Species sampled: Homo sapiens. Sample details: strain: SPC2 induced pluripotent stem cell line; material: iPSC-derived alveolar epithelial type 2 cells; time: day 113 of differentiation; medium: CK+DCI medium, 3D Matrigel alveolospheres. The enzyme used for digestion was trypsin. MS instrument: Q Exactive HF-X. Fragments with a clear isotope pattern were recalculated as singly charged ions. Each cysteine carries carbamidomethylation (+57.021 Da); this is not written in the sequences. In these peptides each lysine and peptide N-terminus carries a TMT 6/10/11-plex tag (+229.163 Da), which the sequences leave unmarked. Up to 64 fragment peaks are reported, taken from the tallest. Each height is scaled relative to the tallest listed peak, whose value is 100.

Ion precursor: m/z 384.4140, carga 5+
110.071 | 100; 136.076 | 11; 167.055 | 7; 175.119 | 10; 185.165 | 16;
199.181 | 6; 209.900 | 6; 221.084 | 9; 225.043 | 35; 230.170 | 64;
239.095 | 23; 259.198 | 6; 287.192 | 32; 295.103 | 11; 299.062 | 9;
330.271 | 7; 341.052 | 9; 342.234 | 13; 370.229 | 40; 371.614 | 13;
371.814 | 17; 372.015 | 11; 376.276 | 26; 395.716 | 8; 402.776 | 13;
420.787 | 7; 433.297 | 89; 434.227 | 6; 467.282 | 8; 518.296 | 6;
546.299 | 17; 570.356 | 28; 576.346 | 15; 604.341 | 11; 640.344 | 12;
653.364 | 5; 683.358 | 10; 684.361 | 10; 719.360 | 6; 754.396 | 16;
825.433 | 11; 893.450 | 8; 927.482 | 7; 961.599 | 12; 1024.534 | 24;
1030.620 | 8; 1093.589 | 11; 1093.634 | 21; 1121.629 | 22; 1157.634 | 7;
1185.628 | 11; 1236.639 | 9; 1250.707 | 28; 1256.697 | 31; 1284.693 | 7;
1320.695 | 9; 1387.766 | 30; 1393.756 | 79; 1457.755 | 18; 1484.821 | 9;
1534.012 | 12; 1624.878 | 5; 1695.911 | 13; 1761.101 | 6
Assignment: GM[Oxidation]PHKCYHGK
Confidence: secure
Runners-up: none
Modifications: oxidation on M2; Chemical formula: C76[13C]12H139N20[15N]3O20S2; Explained intensity: 52%; Organism: Homo sapiens; Neutral mass: 1917.034 Da; Residues the ladder does not order: none
Fragment matches: 376.276 -> y(1); 433.297 -> y(2); 570.356 -> y(3); 893.450 -> y(5); 1250.707 -> y(6); 1387.766 -> y(7); 1484.821 -> y(8); 287.192 -> b(1); 434.227 -> b(2); 1185.628 -> b(6); 370.229 -> b(2)-CH4SO; 467.282 -> b(3)-CH4SO; 604.341 -> b(4)-CH4SO; 961.599 -> b(5)-CH4SO; 1121.629 -> b(6)-CH4SO; 1284.693 -> b(7)-CH4SO; 259.198 -> a(1); 1157.634 -> a(6); 371.614 -> precursor-CH4SO^5; 110.071 -> immonium H; 136.076 -> immonium Y; 230.170 -> cleaved tag; 371.814 -> precursor-CH4SO^5 iso1; 372.015 -> precursor-CH4SO^5 iso2